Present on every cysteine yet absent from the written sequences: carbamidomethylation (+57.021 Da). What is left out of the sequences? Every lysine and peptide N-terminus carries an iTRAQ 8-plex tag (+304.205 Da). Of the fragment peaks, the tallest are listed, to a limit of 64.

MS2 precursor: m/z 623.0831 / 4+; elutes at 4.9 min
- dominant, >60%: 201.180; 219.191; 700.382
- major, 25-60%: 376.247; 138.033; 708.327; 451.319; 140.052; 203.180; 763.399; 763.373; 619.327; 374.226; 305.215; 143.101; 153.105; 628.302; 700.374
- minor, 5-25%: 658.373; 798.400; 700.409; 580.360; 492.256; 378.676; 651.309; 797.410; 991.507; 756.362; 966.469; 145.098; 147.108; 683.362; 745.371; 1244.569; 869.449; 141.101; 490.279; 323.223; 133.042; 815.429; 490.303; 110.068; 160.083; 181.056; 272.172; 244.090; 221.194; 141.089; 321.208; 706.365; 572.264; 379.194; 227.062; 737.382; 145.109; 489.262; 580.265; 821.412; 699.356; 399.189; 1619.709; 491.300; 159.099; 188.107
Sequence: ANESGVENEENKEK (99%)
Molecular formula: C83[13C]21H173N28[15N]3O38
Mass error: -5.6 ppm
Intensity explained: 15%
Bond coverage: 7 of 13
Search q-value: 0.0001
Observed mass: 2488.303 Da
Stretches of unproven order: N2-E3, V6-E7, N8-K12
Marked peaks: b1 at 376.247, y1 at 451.319, y2 at 580.360, b3 at 619.327, b4 at 706.365, b5-H2O at 745.371, b5 at 763.399, b7 at 991.507

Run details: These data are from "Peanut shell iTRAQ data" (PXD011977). This sample is of Arachis hypogaea origin. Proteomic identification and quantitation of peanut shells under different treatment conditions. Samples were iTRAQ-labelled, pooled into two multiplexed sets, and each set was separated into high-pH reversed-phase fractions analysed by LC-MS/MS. Conditions of this sample: run type: fraction series; material: shell; extract: high-pH reversed-phase peptide fraction; itraq channels: mixed treatment conditions. Enzyme used for proteolysis: trypsin. The spectra were recorded on TripleTOF 5600.